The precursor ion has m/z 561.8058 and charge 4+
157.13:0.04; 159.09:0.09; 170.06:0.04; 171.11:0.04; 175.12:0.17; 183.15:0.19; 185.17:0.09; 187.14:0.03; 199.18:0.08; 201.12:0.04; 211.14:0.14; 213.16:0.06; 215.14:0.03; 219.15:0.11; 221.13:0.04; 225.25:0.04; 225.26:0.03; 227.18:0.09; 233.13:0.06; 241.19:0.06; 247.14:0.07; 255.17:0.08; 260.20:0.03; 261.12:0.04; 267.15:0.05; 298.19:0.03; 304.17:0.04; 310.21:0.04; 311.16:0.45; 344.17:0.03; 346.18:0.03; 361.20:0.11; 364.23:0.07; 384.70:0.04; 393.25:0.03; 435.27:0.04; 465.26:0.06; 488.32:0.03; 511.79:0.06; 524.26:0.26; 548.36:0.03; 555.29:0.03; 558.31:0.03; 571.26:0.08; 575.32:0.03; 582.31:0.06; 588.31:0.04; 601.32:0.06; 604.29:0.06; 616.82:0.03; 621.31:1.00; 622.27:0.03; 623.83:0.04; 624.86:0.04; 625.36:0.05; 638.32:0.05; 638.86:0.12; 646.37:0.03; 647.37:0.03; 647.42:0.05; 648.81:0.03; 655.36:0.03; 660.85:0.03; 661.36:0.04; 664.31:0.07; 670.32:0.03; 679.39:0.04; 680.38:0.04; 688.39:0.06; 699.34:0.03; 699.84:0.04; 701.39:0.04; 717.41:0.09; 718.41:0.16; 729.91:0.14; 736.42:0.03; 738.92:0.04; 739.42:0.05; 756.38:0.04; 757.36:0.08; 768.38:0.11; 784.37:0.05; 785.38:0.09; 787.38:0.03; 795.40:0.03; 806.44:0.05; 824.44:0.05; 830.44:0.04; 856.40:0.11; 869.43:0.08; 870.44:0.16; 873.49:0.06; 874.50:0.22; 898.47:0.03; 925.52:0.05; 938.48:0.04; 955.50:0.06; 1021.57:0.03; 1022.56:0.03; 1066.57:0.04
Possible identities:
1. LLHAM[Oxidation]LENKPIVTFPYWR, 0.99
Modified residues: oxidation on M5 | Elemental formula: C107H162N26O25S | Precursor mass error: +0.7 ppm | Explained intensity: 54% | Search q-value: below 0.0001 | Species: Drosophila melanogaster | Observed mass: 2243.194 Da | Order taken from the database: L6-E7, P10-I11
Peak identities: 159.09 is imm W, 175.12 is y1+, 183.15 is int. PI-CO, 185.17 is int. IV-CO, 199.18 is a2+, 201.12 is int. VT, 211.14 is int. PI, 213.16 is int. IV, 227.18 is b2+, 233.13 is int. PY-CO, 261.12 is int. PY, 310.21 is int. PIV, 311.16 is y4++, 344.17 is y2-NH3+, 346.18 is int. TFP, 361.20 is y2+, 364.23 is b3+, 384.70 is y5++, 435.27 is b4+, 524.26 is y3+, 582.31 is b5+, 604.29 is y4-NH3+, 621.31 is y4+, 638.86 is b11++, 679.39 is b12-H2O++, 688.39 is b12++, 729.91 is b13-H2O++, 738.92 is b13++, 739.42 is b13++ 13C, 768.38 is y5+, 824.44 is b7+, 869.43 is y6+, 938.48 is b8+, 1066.57 is b9+

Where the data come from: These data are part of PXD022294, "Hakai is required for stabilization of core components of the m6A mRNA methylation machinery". Organism: Drosophila melanogaster. Sample details: strain: S2R+; material: cells; genotype: control knockdown (lacZ dsRNA). Proteins were digested with trypsin. The spectra come from Q Exactive Plus, and fragmentation was by HCD.